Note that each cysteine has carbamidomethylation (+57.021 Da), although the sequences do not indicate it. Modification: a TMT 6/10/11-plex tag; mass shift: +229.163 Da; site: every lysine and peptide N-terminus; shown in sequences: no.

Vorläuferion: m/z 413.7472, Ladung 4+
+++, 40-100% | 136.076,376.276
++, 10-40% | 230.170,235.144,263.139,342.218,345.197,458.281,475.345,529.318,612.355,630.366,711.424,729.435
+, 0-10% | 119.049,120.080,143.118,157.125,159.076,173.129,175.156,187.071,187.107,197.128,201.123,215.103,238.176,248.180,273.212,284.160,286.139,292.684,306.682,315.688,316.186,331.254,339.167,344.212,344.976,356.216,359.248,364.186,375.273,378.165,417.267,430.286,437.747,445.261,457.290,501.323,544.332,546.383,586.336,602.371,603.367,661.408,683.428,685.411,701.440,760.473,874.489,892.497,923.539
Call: DLATVYVDAVK (almost certain)
Mods: only the fixed ones
Elemental formula: C70[13C]8H128N14[15N]2O22
Calculated monoisotopic mass: 1650.9598 Da
Error: -0.1 ppm
From protein: Apolipoprotein A-I (APOA1, P02648)
Location: 36-46
Species: Canis lupus
Precursor neutral mass: 1650.960 Da
Residues the ladder does not order: none
What each peak is:
ion	m/z
imm(Y)	136.08
internal-DA-CO	159.08
internal-TV-CO	173.13
internal-DA	187.07
internal-VD-CO	187.11
internal-TV	201.12
internal-VD	215.10
cleaved tag	230.17
internal-VY-CO	235.14
y_2²⁺	238.18
internal-VY	263.14
internal-VDA	286.14
b_1	345.20
y_1-NH3	359.25
internal-TVY	364.19
y_1	376.28
internal-YVD	378.17
a_2	430.29
b_2	458.28
y_2	475.35
a_3	501.32
b_3	529.32
y_3	546.38
a_4	602.37
b_4-H2O	612.36
b_4	630.37
y_4	661.41
a_5	701.44
b_5-H2O	711.42
b_5	729.44
y_5	760.47
b_6-H2O	874.49
b_6	892.50
y_6	923.54

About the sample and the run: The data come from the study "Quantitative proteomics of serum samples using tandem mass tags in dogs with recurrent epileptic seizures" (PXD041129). Derived from Canis lupus. Recorded for this sample: material: serum. Peptides were generated by digestion with trypsin. Spectrometer: Q Exactive.